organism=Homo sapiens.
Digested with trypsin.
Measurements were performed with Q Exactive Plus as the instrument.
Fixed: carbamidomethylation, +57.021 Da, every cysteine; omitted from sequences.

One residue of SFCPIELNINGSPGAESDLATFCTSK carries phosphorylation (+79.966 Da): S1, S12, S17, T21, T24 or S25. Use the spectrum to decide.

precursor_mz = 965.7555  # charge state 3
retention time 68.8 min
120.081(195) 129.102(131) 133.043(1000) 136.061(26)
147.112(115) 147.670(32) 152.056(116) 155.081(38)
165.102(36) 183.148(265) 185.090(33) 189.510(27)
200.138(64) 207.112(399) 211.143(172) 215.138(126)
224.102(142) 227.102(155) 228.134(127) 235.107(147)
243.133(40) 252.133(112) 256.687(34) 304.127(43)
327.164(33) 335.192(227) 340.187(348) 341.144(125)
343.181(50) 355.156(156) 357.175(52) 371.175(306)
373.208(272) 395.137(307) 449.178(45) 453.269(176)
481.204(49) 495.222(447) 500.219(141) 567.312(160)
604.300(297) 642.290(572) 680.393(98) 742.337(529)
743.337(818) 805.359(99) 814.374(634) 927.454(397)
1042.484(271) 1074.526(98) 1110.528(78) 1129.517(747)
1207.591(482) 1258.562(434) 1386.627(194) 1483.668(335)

Looking at y14^2+ at 742.337, y10 at 1129.517 and y11 at 1258.562, the match is with S12, not with S17. Evidence: y6 at 743.337, y7 at 814.374 and y10 at 1129.517. Fits S12. Does not fit T21. The fragment evidence, b2 at 235.107, b3 at 395.137 and b9 at 1074.526, agrees with S12 but not with S1. site: S12 | peptide: SFCPIELNINGS[Phospho]PGAESDLATFCTSK.

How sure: near certain
Ions assigned: 120.081 = imm F, 129.102 = y1-H2O, 133.043 = imm C(cam), 147.112 = y1, 155.081 = int(PG), 183.148 = int(PI-CO), 200.138 = int(LN-CO), 207.112 = a2, 211.143 = int(PI), 215.138 = int(IE-CO), 228.134 = int(LN), 235.107 = b2, 243.133 = int(IE), 335.192 = y3, 340.187 = int(PIE), 357.175 = int(ELN), 371.175 = int(CPI), 395.137 = b3, 453.269 = int(PIEL), 495.222 = y4, 500.219 = int(CPIE), 567.312 = int(PIELN), 642.290 = y5, 680.393 = int(PIELNI), 742.337 = y14^2+, 743.337 = y6, 805.359 = y16-H3PO4^2+, 814.374 = y7, 927.454 = y8, 1042.484 = y9, 1074.526 = b9, 1129.517 = y10, 1258.562 = y11, 1386.627 = y13, 1483.668 = y14